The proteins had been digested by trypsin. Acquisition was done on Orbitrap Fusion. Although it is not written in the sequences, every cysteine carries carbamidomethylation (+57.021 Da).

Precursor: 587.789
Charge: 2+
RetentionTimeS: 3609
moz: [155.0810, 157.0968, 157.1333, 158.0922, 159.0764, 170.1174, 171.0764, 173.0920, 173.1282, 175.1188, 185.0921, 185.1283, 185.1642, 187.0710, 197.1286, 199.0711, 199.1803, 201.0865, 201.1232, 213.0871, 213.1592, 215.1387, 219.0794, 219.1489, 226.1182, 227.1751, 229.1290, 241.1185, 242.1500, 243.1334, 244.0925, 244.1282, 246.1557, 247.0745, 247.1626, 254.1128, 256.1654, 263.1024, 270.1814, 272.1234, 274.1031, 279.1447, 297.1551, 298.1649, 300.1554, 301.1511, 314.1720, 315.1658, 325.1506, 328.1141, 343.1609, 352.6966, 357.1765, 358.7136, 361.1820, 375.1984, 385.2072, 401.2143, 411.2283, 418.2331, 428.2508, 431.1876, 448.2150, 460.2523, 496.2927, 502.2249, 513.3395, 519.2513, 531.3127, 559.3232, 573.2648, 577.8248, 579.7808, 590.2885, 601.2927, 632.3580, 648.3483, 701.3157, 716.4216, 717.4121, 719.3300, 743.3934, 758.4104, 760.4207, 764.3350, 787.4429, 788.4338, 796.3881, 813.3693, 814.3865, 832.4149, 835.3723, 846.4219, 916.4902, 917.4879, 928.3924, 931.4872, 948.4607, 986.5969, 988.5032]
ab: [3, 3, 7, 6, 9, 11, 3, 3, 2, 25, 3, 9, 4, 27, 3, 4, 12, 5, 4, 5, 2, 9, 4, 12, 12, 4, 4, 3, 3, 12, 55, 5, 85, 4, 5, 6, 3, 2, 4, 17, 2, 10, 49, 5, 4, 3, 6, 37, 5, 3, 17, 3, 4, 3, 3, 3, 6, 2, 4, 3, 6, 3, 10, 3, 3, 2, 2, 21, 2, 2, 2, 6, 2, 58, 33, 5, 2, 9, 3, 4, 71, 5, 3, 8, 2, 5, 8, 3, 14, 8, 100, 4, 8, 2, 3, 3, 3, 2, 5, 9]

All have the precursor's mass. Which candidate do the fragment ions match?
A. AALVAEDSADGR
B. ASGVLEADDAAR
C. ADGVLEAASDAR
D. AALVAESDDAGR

Candidate C, ADGVLEAASDAR. Totals of matched b and y ions: 2 for A, 5 for B, 14 for C and 2 for D.

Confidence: almost certain, 99%
Fragment annotation:
y8	832.4149
y2	246.1557
y7	719.3300
y6	590.2885
b3	244.0925
a4	315.1658
b2	187.0710
y1	175.1188
y5	519.2513
b4	343.1609
int DGV	272.1234
int LE	243.1334
y4	448.2150
y7-H2O	701.3157
y10	988.5032
int LE-CO	215.1387
a2	159.0764
b9	814.3865
int DGVL	385.2072
y1-NH3	158.0922
int LEA	314.1720
b4-H2O	325.1506
int EA	201.0865
y2-NH3	229.1290
int VL-CO	185.1642
int GVL	270.1814
y3	361.1820
y4-NH3	431.1876
y9	931.4872
int GV	157.0968
int EA-CO	173.0920
b9-H2O	796.3881
y6-NH3	573.2648
int VL	213.1592
y5-NH3	502.2249
int ASD	274.1031